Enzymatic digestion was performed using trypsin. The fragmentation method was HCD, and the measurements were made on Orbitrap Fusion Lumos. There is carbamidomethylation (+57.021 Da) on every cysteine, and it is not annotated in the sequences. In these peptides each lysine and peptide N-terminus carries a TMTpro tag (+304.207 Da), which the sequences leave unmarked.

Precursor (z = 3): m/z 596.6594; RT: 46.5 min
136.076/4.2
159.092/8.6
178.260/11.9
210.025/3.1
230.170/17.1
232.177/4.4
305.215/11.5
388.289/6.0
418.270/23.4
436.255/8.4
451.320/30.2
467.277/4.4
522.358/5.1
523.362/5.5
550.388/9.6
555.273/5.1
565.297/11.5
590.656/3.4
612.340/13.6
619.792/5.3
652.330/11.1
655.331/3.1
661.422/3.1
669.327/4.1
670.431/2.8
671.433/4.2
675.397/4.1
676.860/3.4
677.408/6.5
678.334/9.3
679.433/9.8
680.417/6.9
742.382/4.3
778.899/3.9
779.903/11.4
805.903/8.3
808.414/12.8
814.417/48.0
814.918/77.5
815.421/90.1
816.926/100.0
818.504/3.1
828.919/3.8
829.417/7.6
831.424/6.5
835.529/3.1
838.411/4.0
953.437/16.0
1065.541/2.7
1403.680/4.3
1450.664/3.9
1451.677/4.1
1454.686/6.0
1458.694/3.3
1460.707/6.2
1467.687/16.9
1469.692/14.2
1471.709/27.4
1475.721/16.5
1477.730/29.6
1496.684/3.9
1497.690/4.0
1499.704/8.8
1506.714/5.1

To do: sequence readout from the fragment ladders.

The precursor at m/z 596.6594, charge 3+, has a neutral mass of 1786.956 Da.

From the C-terminus, the y series, with water plus one proton (19.018) as its origin:
y1 451.320: +432.302 = K(+304.21)
y2 550.388: +99.068 = V
y3 679.433: +129.045 = E
y4 835.529: +156.096 = R
Mass difference, last y ion to MH+: 952.43 = a gap, left open

b series, read from the N-terminus, beginning at a proton (1.007):
b1 436.255: +435.248 = M with the terminal +304.21
b2 565.297: +129.042 = E
b3 652.330: +87.033 = S
b4 838.411: +186.081 = W
b5 953.437: +115.026 = D

MESWDREVK matches; calculated mass 1786.953 Da.

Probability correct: 0.99
Annotated peaks:
451.320,y1
418.270,y4++
953.437,b5
612.340,y7++
565.297,b2
305.215,intact tag
652.330,b3
679.433,y3
550.388,y2
159.092,immonium W
436.255,b1
619.792,b7++
555.273,b6++
669.327,b8++
838.411,b4
676.860,y8++
590.656,prec-H2O+++
818.504,y4-NH3
661.422,y3-H2O
835.529,y4